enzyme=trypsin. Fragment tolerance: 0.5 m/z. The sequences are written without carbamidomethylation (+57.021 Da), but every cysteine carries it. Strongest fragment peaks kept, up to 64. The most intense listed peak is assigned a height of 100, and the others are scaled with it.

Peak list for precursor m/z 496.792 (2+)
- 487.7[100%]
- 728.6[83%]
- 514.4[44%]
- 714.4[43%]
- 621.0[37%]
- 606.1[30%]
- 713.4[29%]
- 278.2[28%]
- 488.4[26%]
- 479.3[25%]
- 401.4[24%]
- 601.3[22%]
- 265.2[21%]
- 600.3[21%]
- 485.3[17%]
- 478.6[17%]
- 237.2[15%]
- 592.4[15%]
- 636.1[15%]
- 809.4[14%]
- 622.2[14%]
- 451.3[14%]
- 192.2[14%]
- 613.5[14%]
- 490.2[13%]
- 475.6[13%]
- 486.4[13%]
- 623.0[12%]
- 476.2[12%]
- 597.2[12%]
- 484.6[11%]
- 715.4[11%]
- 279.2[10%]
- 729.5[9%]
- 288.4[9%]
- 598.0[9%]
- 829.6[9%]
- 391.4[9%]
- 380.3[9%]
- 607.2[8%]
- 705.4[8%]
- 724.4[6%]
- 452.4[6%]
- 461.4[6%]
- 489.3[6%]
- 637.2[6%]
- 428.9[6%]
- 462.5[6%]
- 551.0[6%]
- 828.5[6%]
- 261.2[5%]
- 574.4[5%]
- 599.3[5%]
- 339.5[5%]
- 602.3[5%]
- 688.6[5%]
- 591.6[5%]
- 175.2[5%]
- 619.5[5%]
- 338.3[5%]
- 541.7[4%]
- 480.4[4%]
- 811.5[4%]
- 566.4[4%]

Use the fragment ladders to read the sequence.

The precursor ion at m/z 496.792 carries charge 2+, so its neutral mass is 991.569 Da.

Take water plus a proton (19.018) as the start and read the y series from the C-terminus:
y1 175.2: +156.2 = R
y2 288.4: +113.2 = L/I
y3 401.4: +113.0 = L/I
y4 514.4: +113.0 = L/I
y5 613.5: +99.1 = V
y6 728.6: +115.1 = D
y7 829.6: +101.0 = T
Remainder from the last y ion to MH+: 163.0 = Y

b series read N-terminus first; origin at a proton (1.007):
b2 265.2: +264.2 = possibly T + Y
b3 380.3: +115.1 = D
b4 479.3: +99.0 = V
b5 592.4: +113.1 = L/I
b6 705.4: +113.0 = L/I
The last b ion falls 269.2 short of MH+ minus water, which corresponds to possibly L/I + R

This spectrum was matched to YTDVLILR, which has a computed mass of 991.570 Da. Caveat: nothing in these steps tells L from I.

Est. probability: 0.99
Annotated peaks:
ion	m/z
y1	175.2
y2	288.4
y3	401.4
y4	514.4
y5	613.5
y6	728.6
y7	829.6
b2	265.2
b3	380.3
b4	479.3
b5	592.4
b6	705.4
b4-H2O	461.4
b5-H2O	574.4
a2	237.2
a4	451.3
precursor-H2O^2	487.7
b4 iso1	480.4
y6 iso1	729.5